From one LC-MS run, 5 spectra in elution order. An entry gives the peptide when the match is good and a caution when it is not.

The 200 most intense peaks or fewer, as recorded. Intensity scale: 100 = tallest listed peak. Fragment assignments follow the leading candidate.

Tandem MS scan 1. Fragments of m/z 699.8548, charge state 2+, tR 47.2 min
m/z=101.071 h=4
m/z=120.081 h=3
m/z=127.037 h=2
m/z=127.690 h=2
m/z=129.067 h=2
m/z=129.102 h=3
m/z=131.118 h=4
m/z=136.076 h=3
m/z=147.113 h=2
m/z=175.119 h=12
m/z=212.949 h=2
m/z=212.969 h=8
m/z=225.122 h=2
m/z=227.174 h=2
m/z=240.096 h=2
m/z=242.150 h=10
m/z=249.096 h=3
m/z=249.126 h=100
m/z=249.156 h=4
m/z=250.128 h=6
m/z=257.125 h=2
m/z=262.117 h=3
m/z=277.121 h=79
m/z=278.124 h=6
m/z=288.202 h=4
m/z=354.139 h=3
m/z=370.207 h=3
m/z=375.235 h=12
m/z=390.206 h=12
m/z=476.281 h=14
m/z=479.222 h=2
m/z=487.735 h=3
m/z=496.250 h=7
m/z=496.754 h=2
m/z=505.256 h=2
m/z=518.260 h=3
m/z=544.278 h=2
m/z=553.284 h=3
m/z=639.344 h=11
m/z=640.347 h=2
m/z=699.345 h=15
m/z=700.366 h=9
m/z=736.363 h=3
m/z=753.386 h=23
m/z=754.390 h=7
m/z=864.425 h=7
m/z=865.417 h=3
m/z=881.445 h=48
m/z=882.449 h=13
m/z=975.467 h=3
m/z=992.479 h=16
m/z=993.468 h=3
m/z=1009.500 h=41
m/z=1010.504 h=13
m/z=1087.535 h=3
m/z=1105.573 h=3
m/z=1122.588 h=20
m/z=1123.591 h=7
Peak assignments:
175.119	y1 +R
288.202	y2 +L
375.235	y3 +S
476.281	y4 +T
639.344	y5 +Y
753.386	y6 +N
881.445	y7 +Q
1009.500	y8 +Q
505.256	y8^2
1122.588	y9 +L
277.121	b2 +M[Dioxidation]I
390.206	b3 +L
518.260	b4 +Q
736.363	y6-NH3
864.425	y7-NH3
992.479	y8-NH3
496.250	y8-H2O^2
1105.573	y9-NH3
553.284	y9-NH3^2
249.126	a2
227.174	internal IL
242.150	internal LQ
257.125	internal QQ
370.207	internal LQQ
101.071	immonium Q
136.076	immonium Y
250.128	a2+i
278.124	b2+i
496.754	y8-H2O^2+i
640.347	y5+i
754.390	y6+i
882.449	y7+i
1010.504	y8+i
1123.591	y9+i
Candidate: M[Dioxidation]ILQQNYTSLR
Confidence: moderate, 80%
Other possibilities: another sequence or form - very weak, 20%

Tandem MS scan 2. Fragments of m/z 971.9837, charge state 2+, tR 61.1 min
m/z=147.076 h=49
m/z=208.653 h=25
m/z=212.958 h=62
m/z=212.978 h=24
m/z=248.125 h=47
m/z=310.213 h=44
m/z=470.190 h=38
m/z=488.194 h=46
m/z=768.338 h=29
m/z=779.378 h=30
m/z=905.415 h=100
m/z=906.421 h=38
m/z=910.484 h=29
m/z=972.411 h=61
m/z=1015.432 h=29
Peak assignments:
147.076	y1 +Q
248.125	y2 +T
905.415	y9
488.194	b5
910.484	b9
470.190	b5-H2O
779.378	b8-H2O
310.213	internal PIV
906.421	y9+i
Candidate: EAADTPIVIQPASATETTQ
Confidence: strong, 90%
Other possibilities: none close

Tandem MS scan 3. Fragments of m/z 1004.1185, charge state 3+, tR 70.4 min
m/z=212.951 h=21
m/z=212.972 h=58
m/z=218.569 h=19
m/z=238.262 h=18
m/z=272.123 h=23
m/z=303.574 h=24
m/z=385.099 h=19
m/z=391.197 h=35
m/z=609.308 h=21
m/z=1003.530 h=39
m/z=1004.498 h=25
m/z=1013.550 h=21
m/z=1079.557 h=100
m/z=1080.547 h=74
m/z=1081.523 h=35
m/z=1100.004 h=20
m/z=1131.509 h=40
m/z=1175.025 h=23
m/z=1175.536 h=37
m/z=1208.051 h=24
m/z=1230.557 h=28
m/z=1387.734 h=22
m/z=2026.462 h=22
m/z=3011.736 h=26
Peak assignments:
609.308	y5
1080.547	y9
1387.734	y12 +LGH
1131.509	y19^2
1175.025	y20^2 +S
272.123	b3 +VGD
1230.557	y21-H2O^2
1175.536	y20^2+i
Candidate: VGDFNESTYYM[Oxidation]EGNLGHPVFQTQ[Deamidated]FGR
Confidence: very weak, 25%
Other possibilities: VGDFNESTYYM[Oxidation]EGNLGHPVFQ[Deamidated]TQFGR - very weak, 20%; VGDFNESTYYM[Oxidation]EGN[Deamidated]LGHPVFQTQFGR - very weak, 10%; another sequence or form - weak, 45%
The peaks do not settle the modification site.

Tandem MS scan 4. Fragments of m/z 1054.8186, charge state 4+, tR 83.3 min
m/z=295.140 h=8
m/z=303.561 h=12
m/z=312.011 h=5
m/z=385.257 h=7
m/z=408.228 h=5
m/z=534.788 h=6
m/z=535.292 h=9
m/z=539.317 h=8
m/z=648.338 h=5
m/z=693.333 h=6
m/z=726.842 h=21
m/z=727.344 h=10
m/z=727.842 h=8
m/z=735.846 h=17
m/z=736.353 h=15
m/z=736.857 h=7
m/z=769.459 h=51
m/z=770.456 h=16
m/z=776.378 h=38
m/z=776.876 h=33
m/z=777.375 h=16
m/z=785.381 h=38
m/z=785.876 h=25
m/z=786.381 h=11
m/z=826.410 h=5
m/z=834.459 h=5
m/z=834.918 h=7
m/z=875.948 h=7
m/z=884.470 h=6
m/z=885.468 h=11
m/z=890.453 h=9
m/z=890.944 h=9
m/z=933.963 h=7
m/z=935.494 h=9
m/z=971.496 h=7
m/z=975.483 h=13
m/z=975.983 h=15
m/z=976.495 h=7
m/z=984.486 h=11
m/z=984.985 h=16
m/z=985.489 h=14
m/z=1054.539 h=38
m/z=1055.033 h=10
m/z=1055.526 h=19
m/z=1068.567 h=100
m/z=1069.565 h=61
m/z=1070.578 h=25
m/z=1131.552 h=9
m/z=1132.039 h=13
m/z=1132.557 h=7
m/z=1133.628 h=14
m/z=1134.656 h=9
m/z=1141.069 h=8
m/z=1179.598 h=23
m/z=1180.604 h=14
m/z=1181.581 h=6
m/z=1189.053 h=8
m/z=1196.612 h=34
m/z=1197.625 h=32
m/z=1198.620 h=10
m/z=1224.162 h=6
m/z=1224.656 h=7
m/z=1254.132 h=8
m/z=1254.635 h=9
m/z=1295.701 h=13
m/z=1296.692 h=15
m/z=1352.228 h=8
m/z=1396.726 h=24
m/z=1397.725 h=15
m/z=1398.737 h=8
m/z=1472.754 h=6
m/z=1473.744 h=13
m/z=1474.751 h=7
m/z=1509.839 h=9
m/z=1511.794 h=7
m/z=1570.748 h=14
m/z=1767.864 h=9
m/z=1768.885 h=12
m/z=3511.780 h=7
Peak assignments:
385.257	y3 +PLR
769.459	y7
884.470	y8 +D
971.496	y9 +S
1068.567	y10 +P
534.788	y10^2
1196.612	y11 +Q
1295.701	y12 +V
1396.726	y13 +T
1509.839	y14 +L
1352.228	y27^2
834.918	b15^2
1767.864	b16 +V
1179.598	y11-NH3
826.410	b15-NH3^2
875.948	b16-NH3^2
539.317	internal PAGSLL
648.338	internal PPPQLD
535.292	y10^2+i
770.456	y7+i
885.468	y8+i
1069.565	y10+i
1180.604	y11-NH3+i
1197.625	y11+i
1198.620	y11+2i
1397.725	y13+i
1398.737	y13+2i
Candidate: VVPPPQLDRESYEASVPISTPAGSLLLTVQPSDPLSSPLR picked at isotope +3
Confidence: strong, 90%
Other possibilities: none close

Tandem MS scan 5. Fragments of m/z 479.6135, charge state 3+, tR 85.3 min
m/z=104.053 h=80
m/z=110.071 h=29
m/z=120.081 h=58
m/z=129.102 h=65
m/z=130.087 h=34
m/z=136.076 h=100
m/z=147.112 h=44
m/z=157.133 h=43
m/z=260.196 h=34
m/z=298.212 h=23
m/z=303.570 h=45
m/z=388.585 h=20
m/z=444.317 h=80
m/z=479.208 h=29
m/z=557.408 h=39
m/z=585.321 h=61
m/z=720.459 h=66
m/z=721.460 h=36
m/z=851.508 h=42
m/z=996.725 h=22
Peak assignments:
147.112	y1 +K
260.196	y2 +L
444.317	y4 +LA
557.408	y5 +L
720.459	y6 +Y
851.508	y7 +M
585.321	b5
129.102	y1-H2O
130.087	y1-NH3
298.212	internal LLA
104.053	immonium M
136.076	immonium Y
721.460	y6+i
Candidate: KEDIVMYLLALK picked at isotope +1
Confidence: very strong, 99%
Other possibilities: none close

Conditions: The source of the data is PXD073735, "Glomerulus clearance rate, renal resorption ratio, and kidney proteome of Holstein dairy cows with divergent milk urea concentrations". Sample source (organism): Bos taurus. Proteins were digested with trypsin. Spectra from Q Exactive HF.